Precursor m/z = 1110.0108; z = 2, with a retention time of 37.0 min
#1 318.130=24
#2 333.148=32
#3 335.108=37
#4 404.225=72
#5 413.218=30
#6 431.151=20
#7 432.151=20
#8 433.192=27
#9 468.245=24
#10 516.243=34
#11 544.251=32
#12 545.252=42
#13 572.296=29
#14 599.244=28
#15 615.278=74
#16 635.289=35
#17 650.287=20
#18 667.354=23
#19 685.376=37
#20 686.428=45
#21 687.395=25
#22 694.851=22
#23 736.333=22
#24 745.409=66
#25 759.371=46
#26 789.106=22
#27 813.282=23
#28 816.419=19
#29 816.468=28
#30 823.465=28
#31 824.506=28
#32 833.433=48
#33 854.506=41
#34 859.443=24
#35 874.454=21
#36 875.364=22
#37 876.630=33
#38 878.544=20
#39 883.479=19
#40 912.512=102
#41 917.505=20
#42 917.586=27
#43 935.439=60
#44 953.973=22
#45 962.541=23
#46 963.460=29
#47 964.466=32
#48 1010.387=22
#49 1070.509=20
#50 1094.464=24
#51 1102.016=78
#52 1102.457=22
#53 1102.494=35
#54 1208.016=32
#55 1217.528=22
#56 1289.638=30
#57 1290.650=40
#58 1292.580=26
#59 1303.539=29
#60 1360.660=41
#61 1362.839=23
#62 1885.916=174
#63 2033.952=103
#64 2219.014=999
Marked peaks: y3+ (404.23), y6+ (745.41), y7+ (816.47), y8+ (917.51), y12+ (1289.64), y13+ (1360.66), y18+ (1885.92), b4+ (431.15), b5+ (544.25), b6+ (615.28), b11+ (1102.46), p+ (2219.01), y12+ isotope (1290.65)
Best candidate: DAM[+15.9949]PIADEAGDEATADLLTQR
Confidence in the match: 99%
Mods: oxidation on M3; Calculated mass: 2218.0060 Da; Mass error: +0.5 ppm; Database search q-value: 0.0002; Protein: Non-specific DNA-binding protein Dps/iron-binding ferritin-like antioxidant protein/ferroxidase (CCNA_02966, A0A0H3CBW7); Protein positions: 121-141; Protein's organism: Caulobacter vibrioides; Neutral mass: 2218.007 Da

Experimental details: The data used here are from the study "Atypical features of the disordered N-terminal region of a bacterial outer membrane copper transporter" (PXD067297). Source species: Caulobacter vibrioides NA1000. Recorded for this sample: strain: NA1000; medium: PYE. Digested with trypsin. Instrument | timsTOF Pro.